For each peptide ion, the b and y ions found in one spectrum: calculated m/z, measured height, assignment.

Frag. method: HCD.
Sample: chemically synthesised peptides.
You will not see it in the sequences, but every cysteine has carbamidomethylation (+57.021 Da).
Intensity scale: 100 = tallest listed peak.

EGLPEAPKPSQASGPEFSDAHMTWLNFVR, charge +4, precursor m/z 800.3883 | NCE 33
<pre>
peak 175.12 / 29 [y1]
peak 187.07 / 100 [b2]
peak 274.19 / 6 [y2]
peak 300.16 / 24 [b3]
peak 397.21 / 2 [b4]
peak 421.26 / 8 [y3]
peak 535.30 / 21 [y4]
peak 597.29 / 5 [b6]
peak 602.31 / 25 [y9++]
peak 603.31 / 9 [b12++]
peak 617.29 / 12 [y15+++]
peak 636.30 / 2 [y16+++]
peak 637.83 / 18 [y10++]
peak 648.38 / 24 [y5]
peak 665.31 / 2 [y17+++]
peak 695.34 / 6 [y11++]
peak 738.86 / 14 [y12++]
peak 793.04 / 8 [y21+++]
peak 812.39 / 20 [y13++]
peak 834.46 / 27 [y6]
peak 835.74 / 5 [y22+++]
peak 868.09 / 8 [y23+++]
peak 876.91 / 7 [y14++]
peak 891.77 / 10 [y24+++]
peak 925.44 / 26 [y15++]
peak 934.78 / 5 [y25+++]
peak 935.51 / 54 [y7]
peak 953.95 / 21 [y16++]
peak 967.13 / 22 [y26+++]
peak 997.46 / 19 [y17++]
peak 998.47 / 15 [b20++]
peak 1032.98 / 9 [y18++]
peak 1066.55 / 43 [y8]
peak 1140.53 / 3 [y20++]
peak 1189.06 / 26 [y21++]
peak 1203.61 / 19 [y9]
peak 1205.62 / 7 [b12]
peak 1274.65 / 8 [y10]
peak 1389.67 / 5 [y11]
peak 1476.71 / 10 [y12]
</pre>

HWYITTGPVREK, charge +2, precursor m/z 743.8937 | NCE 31
<pre>
peak 324.15 / 75 [b2]
peak 487.21 / 15 [b3]
peak 675.36 / 12 [y11++]
peak 685.40 / 14 [y6]
peak 786.45 / 12 [y7]
peak 887.49 / 36 [y8]
peak 1000.58 / 29 [y9]
peak 1163.64 / 100 [y10]
peak 1349.72 / 32 [y11]
</pre>

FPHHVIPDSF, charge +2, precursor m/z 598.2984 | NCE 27
<pre>
peak 166.09 / 23 [y1]
peak 245.13 / 3 [b2]
peak 253.12 / 25 [y2]
peak 309.66 / 1 [b5++]
peak 366.20 / 3 [b6++]
peak 368.15 / 3 [y3]
peak 382.19 / 4 [b3]
peak 414.73 / 2 [b7++]
peak 465.20 / 85 [y4]
peak 472.24 / 7 [b8++]
peak 476.24 / 1 [y8++]
peak 515.76 / 11 [b9++]
peak 519.25 / 6 [b4]
peak 524.76 / 3 [y9++]
peak 578.28 / 5 [y5]
peak 618.31 / 22 [b5]
peak 731.40 / 100 [b6]
peak 814.41 / 1 [y7]
peak 828.45 / 1 [b7]
peak 943.48 / 12 [b8]
peak 951.47 / 3 [y8]
peak 1030.51 / 8 [b9]
peak 1048.52 / 2 [y9]
</pre>

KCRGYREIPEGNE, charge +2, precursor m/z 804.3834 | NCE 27
<pre>
peak 148.06 / 4 [y1]
peak 445.23 / 11 [b3]
peak 475.73 / 9 [b7++]
peak 532.28 / 14 [b8++]
peak 545.22 / 56 [y5]
peak 645.32 / 100 [b10++]
peak 658.30 / 21 [y6]
peak 660.32 / 14 [y11++]
peak 673.84 / 7 [b11++]
peak 730.86 / 44 [b12++]
peak 787.35 / 19 [y7]
peak 821.42 / 7 [b6]
peak 1163.53 / 11 [y10]
</pre>

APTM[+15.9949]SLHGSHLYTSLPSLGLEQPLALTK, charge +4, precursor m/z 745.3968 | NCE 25
<pre>
peak 147.11 / 13 [y1]
peak 169.10 / 5 [b2]
peak 248.16 / 18 [y2]
peak 321.71 / 10 [y6++]
peak 361.24 / 13 [y3]
peak 385.74 / 6 [y7++]
peak 432.28 / 7 [y4]
peak 506.81 / 8 [y9++]
peak 535.32 / 8 [y10++]
peak 591.86 / 9 [y11++]
peak 637.32 / 9 [b18+++]
peak 642.42 / 93 [y6]
peak 656.33 / 65 [b19+++]
peak 683.90 / 12 [y13++]
peak 706.84 / 12 [b13++]
peak 750.35 / 11 [b14++]
peak 770.48 / 32 [y7]
peak 806.89 / 65 [b15++]
peak 873.45 / 12 [b25+++]
peak 898.94 / 43 [b17++]
peak 899.52 / 50 [y8]
peak 955.48 / 22 [b18++]
peak 983.99 / 100 [b19++]
peak 1040.53 / 26 [b20++]
peak 1069.63 / 33 [y10]
</pre>

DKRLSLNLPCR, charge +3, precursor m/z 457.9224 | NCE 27
<pre>
peak 175.12 / 4 [y1]
peak 200.62 / 1 [b3++]
peak 216.60 / 16 [y3++]
peak 244.13 / 1 [b2]
peak 257.16 / 1 [b4++]
peak 273.15 / 3 [y4++]
peak 300.68 / 1 [b5++]
peak 330.17 / 1 [y5++]
peak 335.15 / 4 [y2]
peak 357.22 / 5 [b6++]
peak 386.71 / 1 [y6++]
peak 400.23 / 4 [b3]
peak 414.24 / 10 [b7++]
peak 432.20 / 100 [y3]
peak 470.78 / 10 [b8++]
peak 513.31 / 2 [b4]
peak 519.31 / 1 [b9++]
peak 545.29 / 12 [y4]
peak 564.82 / 3 [y9++]
peak 599.32 / 1 [b10++]
peak 600.35 / 2 [b5]
peak 628.87 / 1 [y10++]
peak 659.33 / 11 [y5]
peak 713.43 / 5 [b6]
peak 772.41 / 1 [y6]
peak 827.47 / 12 [b7]
peak 859.45 / 1 [y7]
peak 940.56 / 2 [b8]
</pre>

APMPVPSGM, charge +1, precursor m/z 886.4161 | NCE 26
<pre>
peak 169.10 / 3 [b2]
peak 207.08 / 1 [y2]
peak 294.11 / 2 [y3]
peak 300.14 / 11 [b3]
peak 391.16 / 92 [y4]
peak 397.19 / 11 [b4]
peak 490.23 / 2 [y5]
peak 496.26 / 100 [b5]
peak 587.29 / 83 [y6]
peak 593.31 / 3 [b6]
peak 680.34 / 5 [b7]
peak 718.33 / 14 [y7]
peak 737.37 / 5 [b8]
peak 815.38 / 6 [y8]
</pre>

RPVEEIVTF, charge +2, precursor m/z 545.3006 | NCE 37
<pre>
peak 166.09 / 68 [y1]
peak 241.64 / 1 [b4++]
peak 254.16 / 3 [b2]
peak 267.13 / 67 [y2]
peak 306.16 / 2 [b5++]
peak 353.23 / 3 [b3]
peak 362.70 / 1 [b6++]
peak 462.76 / 3 [b8++]
peak 482.27 / 10 [b4]
peak 611.31 / 100 [b5]
peak 724.40 / 93 [b6]
peak 823.47 / 51 [b7]
peak 924.51 / 8 [b8]
</pre>

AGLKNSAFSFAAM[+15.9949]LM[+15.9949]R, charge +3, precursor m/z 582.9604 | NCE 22
<pre>
peak 175.12 / 2 [y1]
peak 327.16 / 2 [y5++]
peak 362.68 / 6 [y6++]
peak 435.24 / 3 [y3]
peak 436.21 / 8 [y7++]
peak 438.73 / 7 [b9++]
peak 479.73 / 5 [y8++]
peak 512.27 / 6 [b10++]
peak 547.79 / 10 [b11++]
peak 583.30 / 100 [b12++]
peak 642.36 / 8 [b7]
peak 653.31 / 24 [y5]
peak 724.35 / 23 [y6]
peak 789.43 / 7 [b8]
peak 871.42 / 6 [y7]
peak 876.46 / 11 [b9]
peak 958.45 / 5 [y8]
peak 1023.53 / 2 [b10]
</pre>

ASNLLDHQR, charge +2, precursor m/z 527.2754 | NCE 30
<pre>
peak 159.08 / 11 [b2]
peak 175.12 / 25 [y1]
peak 273.12 / 38 [b3]
peak 303.18 / 17 [y2]
peak 334.68 / 6 [y5++]
peak 386.20 / 20 [b4]
peak 391.22 / 16 [y6++]
peak 440.24 / 50 [y3]
peak 448.24 / 36 [y7++]
peak 491.76 / 38 [y8++]
peak 499.29 / 2 [b5]
peak 555.26 / 81 [y4]
peak 668.35 / 100 [y5]
peak 751.37 / 6 [b7]
peak 781.43 / 36 [y6]
peak 879.43 / 2 [b8]
peak 895.47 / 23 [y7]
peak 982.51 / 2 [y8]
</pre>

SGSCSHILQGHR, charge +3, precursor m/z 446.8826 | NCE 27
<pre>
peak 145.06 / 31 [b2]
peak 175.12 / 19 [y1]
peak 232.09 / 5 [b3]
peak 305.67 / 5 [y5++]
peak 369.20 / 26 [y3]
peak 430.75 / 14 [y7++]
peak 474.26 / 25 [y8++]
peak 497.26 / 62 [y4]
peak 554.28 / 40 [y9++]
peak 597.79 / 100 [y10++]
peak 610.34 / 32 [y5]
peak 616.21 / 9 [b6]
peak 626.30 / 70 [y11++]
peak 723.43 / 8 [y6]
peak 729.30 / 5 [b7]
</pre>

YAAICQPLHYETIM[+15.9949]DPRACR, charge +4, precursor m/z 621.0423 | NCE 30
<pre>
peak 175.12 / 1 [y1]
peak 235.11 / 33 [b2]
peak 306.14 / 17 [b3]
peak 330.17 / 100 [y5++]
peak 406.19 / 1 [y3]
peak 419.23 / 2 [b4]
peak 522.24 / 3 [y12+++]
peak 568.27 / 2 [y9++]
peak 592.28 / 13 [y14+++]
peak 632.79 / 2 [y10++]
peak 634.97 / 1 [y15+++]
peak 659.34 / 9 [y5]
peak 688.31 / 28 [y16+++]
peak 707.32 / 1 [b6]
peak 714.32 / 7 [y11++]
peak 726.01 / 16 [y17+++]
peak 749.69 / 32 [y18+++]
peak 773.37 / 12 [y19+++]
peak 774.37 / 6 [y6]
peak 782.85 / 4 [y12++]
peak 839.40 / 2 [y13++]
peak 887.92 / 20 [y14++]
peak 951.95 / 2 [y15++]
peak 1031.97 / 4 [y16++]
</pre>